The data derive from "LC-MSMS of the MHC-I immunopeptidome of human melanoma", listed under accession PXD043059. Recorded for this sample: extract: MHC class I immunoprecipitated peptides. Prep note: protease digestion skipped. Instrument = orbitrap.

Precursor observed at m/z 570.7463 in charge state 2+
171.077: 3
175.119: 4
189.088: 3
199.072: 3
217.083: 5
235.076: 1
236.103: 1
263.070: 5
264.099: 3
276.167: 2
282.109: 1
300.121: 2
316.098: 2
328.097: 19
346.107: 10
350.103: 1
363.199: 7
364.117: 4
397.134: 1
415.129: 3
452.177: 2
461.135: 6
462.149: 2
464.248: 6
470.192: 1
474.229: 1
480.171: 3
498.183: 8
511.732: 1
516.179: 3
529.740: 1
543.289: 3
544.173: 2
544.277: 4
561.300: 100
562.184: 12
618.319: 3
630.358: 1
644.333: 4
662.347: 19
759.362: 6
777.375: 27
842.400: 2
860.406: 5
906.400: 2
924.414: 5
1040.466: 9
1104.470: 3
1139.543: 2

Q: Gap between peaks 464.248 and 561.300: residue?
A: The step is 97.052; proline (P) has residue mass 97.053 and matches it.

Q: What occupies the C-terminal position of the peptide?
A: R (arginine).

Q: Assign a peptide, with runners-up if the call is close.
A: ESM[Oxidation]DTPTSTR
Conf.: 99%

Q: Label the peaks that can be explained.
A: 175.119 y1 +R; 276.167 y2 +T; 363.199 y3 +S; 464.248 y4 +T; 561.300 y5 +P; 662.347 y6 +T; 777.375 y7 +D; 924.414 y8 +M[Oxidation]; 217.083 b2 +ES; 364.117 b3 +M[Oxidation]; 543.289 y5-H2O; 544.277 y5-NH3; 644.333 y6-H2O; 759.362 y7-H2O; 906.400 y8-H2O; 199.072 b2-H2O; 300.121 b3-CH4SO; 346.107 b3-H2O; 461.135 b4-H2O; 562.184 b5-H2O; 189.088 a2; 235.076 int. SM[Oxidation]; 263.070 int. M[Oxidation]D; 350.103 int. SM[Oxidation]D

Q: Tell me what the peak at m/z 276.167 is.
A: m/z 276.167 = y2; the last 2 residues (TR), charge 1+.

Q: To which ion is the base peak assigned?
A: The identity of the m/z 561.300 peak is y5: the last 5 residues (PTSTR), charge 1+.